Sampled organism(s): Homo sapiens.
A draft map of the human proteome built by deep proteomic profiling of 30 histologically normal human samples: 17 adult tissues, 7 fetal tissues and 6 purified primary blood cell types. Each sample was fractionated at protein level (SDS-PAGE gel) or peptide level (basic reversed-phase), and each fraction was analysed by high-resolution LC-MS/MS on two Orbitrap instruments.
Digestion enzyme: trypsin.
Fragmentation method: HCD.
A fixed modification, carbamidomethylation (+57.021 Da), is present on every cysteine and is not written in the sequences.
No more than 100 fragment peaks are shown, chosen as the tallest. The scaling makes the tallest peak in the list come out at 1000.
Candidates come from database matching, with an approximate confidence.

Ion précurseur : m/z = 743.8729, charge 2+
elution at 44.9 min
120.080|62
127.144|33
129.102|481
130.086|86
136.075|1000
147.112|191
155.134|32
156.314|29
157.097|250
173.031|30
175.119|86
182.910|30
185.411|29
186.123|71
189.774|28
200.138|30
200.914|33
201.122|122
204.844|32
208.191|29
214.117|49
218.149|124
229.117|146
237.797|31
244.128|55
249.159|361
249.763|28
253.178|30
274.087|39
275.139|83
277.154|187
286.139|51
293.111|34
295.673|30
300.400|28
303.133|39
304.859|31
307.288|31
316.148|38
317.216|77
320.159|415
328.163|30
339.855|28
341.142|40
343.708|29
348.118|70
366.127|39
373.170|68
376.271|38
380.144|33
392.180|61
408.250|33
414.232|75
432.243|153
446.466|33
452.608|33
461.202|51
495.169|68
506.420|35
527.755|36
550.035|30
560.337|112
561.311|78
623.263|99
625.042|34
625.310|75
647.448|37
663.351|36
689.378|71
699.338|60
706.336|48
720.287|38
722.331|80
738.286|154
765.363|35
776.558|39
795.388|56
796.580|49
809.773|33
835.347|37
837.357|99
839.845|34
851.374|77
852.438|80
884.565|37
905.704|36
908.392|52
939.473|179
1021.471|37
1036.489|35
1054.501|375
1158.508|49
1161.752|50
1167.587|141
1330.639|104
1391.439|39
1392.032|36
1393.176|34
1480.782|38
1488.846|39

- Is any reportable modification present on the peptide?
  Yes. Modification(s): carbamylation on the N-terminus.

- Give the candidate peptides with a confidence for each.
  - (+43.01)-LYIDSYEKDVAK [99%]

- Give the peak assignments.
  y1 (147.112) | y2 (218.149) | y3 (317.216) | y4 (432.243) | y5 (560.337) | y6 (689.378) | y7 (852.438) | y8 (939.473) | y9 (1054.501) | y9++ (527.755) | y10 (1167.587) | y11 (1330.639) | b1 (157.097) | b2 (320.159) | y1-NH3 (130.086) | y2-H2O (200.138) | y2-NH3 (201.122) | y4-H2O (414.232) | y9-H2O (1036.489) | a1 (129.102) | internal ID (229.117) | internal KD (244.128) | internal YI-CO (249.159) | internal YI (277.154) | internal DVA (286.139) | internal YE (293.111) | internal IDS (316.148) | internal DSY-H2O (348.118) | internal DSY (366.127) | internal EKD (373.170) | internal SYE (380.144) | internal YID (392.180) | internal DSYE (495.169) | immonium Y (136.075)